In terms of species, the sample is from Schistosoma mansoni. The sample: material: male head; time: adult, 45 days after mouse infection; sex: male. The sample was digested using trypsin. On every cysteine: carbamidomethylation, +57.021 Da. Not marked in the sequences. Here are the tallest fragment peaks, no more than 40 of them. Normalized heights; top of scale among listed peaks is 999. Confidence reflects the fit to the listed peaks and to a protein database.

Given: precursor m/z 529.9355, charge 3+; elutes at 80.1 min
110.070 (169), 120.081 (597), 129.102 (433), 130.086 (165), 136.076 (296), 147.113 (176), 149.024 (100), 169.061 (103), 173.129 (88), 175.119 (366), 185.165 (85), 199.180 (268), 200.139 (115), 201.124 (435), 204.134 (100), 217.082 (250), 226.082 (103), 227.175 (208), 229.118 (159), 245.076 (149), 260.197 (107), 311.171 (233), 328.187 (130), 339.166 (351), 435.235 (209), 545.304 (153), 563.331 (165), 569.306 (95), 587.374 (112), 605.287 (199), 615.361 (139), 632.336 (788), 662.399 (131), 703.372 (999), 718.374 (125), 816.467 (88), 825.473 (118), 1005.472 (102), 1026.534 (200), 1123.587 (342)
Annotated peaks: 175.12 is y1 +R, 435.24 is y3 +PY, 563.33 is y4 +K, 662.40 is y5 +V, 1026.53 is y8 +SNY, 1123.59 is y9 +P, 120.08 is immonium F, 136.08 is immonium Y
Best hit: FGM(+15.99)LPSNYVKPYR
Assignment confidence: 99%
PTMs: oxidation on M3 | Chemical formula: C74H110N18O19S | Bonds covered: 6 of 12 | Neutral mass: 1586.785 Da | Residues the ladder does not order: F1-L4, S6-Y8, P11-Y12